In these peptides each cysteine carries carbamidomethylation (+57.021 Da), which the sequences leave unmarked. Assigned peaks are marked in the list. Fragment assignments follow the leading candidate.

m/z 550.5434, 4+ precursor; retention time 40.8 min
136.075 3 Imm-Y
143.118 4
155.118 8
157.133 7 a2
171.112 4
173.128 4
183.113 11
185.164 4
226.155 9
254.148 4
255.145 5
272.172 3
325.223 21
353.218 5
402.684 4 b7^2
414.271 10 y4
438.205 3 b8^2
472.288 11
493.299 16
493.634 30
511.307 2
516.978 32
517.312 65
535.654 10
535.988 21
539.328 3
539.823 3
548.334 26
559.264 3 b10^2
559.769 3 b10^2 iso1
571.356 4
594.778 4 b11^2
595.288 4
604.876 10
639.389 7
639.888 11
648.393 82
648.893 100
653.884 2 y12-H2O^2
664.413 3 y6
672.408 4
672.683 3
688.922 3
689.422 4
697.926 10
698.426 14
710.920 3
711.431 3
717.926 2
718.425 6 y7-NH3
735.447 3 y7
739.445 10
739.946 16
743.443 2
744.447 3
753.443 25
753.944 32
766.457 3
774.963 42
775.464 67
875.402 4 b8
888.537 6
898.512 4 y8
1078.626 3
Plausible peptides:
1. ALEHHSEAIEALYAHIPGLK (probable)
PTMs: none; Formula: C100H155N27O29; Monoisotopic mass: 2198.1484 Da; Mass error: -1.8 ppm; Explained intensity: 7%; Bond coverage: 8 of 19; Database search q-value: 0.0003

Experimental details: The peptides result from digestion with trypsin. The spectra come from LTQ Orbitrap Elite, and fragmentation was by HCD.